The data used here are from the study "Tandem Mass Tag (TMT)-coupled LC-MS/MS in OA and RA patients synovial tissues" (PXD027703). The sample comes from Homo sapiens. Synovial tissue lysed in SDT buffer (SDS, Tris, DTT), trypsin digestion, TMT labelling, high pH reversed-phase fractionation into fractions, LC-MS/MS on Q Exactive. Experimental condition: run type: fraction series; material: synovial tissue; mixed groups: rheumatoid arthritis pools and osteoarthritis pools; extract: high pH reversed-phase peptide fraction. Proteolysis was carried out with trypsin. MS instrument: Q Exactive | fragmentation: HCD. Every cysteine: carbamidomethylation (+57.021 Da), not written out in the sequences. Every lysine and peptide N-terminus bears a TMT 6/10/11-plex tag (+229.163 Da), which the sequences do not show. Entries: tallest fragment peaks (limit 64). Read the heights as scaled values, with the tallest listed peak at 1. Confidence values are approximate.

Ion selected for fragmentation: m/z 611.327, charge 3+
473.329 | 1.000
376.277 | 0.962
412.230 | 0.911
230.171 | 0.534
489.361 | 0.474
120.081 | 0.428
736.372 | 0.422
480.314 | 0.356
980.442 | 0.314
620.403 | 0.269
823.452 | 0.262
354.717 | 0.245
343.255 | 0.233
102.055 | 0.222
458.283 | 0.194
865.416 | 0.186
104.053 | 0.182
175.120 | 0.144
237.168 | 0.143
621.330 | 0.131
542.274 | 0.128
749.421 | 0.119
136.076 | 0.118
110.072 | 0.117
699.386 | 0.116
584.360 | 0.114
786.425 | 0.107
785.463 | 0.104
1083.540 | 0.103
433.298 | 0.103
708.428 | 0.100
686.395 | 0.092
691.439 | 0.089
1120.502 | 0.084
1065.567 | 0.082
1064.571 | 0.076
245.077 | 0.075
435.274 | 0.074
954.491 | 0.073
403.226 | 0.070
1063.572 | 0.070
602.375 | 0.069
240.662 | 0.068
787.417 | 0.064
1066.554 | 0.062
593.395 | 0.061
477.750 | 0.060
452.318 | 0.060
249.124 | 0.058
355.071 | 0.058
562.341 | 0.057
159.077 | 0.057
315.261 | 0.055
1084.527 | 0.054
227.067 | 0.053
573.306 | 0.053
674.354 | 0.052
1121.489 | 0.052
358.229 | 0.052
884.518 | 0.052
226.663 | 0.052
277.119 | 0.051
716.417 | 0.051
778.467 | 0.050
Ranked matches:
#1 LHIDDMEFEPK (confidence 0.99)
Mods: only the fixed ones
Chemical formula: C77[13C]8H132N16[15N]2O24S
Theoretical neutral mass: 1830.9592 Da
Bonds covered: 10 of 10
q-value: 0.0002
Protein: Vascular cell adhesion protein 1 (VCAM1, P19320)
Measured neutral mass: 1830.959 Da
Order not shown by the fragments: none
Assigned peaks: 102.055 -> Imm-E | 104.053 -> Imm-M | 110.072 -> Imm-H | 120.081 -> Imm-F | 230.171 -> cleaved tag | 237.168 -> y2^2+ | 240.662 -> b2^2+ | 249.124 -> EF-CO internal | 277.119 -> EF internal | 315.261 -> a1 | 343.255 -> b1 | 354.717 -> b4^2+ | 376.277 -> y1 | 403.226 -> b5-H2O^2+ | 412.230 -> b5^2+ | 452.318 -> a2 | 473.329 -> y2 | 477.750 -> b6^2+ | 480.314 -> b2 | 542.274 -> b7^2+ | 584.360 -> y3-H2O | 593.395 -> b3 | 602.375 -> y3 | 708.428 -> b4 | 823.452 -> b5 | 954.491 -> b6 | 1083.540 -> b7